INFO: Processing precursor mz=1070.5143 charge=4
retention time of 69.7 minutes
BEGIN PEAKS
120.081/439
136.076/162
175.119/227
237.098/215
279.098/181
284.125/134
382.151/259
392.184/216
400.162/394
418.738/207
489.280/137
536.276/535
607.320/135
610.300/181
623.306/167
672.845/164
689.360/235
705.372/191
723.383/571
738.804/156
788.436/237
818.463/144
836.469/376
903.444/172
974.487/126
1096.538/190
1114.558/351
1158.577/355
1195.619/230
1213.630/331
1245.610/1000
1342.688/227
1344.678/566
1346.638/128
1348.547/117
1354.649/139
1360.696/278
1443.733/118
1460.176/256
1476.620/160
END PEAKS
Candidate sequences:
* [Acetyl]-HGYPLIIYDVFPDAC[Carbamidomethyl]KEFQDAGEQVVSSPADVAEKADR - 60%
What each peak is:
m/z 175.12: y1
m/z 489.28: y4
m/z 689.36: y6
m/z 974.49: y9
m/z 536.28: y10^2
m/z 1158.58: y11
m/z 1245.61: y12
m/z 623.31: y12^2
m/z 1344.68: y13
m/z 672.85: y13^2
m/z 1460.18: y27^2
m/z 237.10: b2
m/z 400.16: b3
m/z 610.30: b5
m/z 723.38: b6
m/z 836.47: b7
m/z 418.74: b7^2
m/z 1114.56: b9
m/z 1213.63: b10
m/z 607.32: b10^2
m/z 1360.70: b11
m/z 382.15: b3-18
m/z 705.37: b6-18
m/z 818.46: b7-18
m/z 1195.62: b10-18
m/z 1342.69: b11-18
m/z 279.10: int. YD
m/z 284.13: int. PDA
m/z 392.18: int. IYD
m/z 120.08: Imm-F
m/z 136.08: Imm-Y

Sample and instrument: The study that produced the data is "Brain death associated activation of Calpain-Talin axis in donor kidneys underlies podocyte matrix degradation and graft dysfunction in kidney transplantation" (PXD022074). Species of origin: Homo sapiens. Conditions of this sample: run type: fraction series; material: kidney cortex biopsy, pooled; fraction: gel slice 17. The proteins had been digested by trypsin. MS/MS acquired on Q Exactive HF.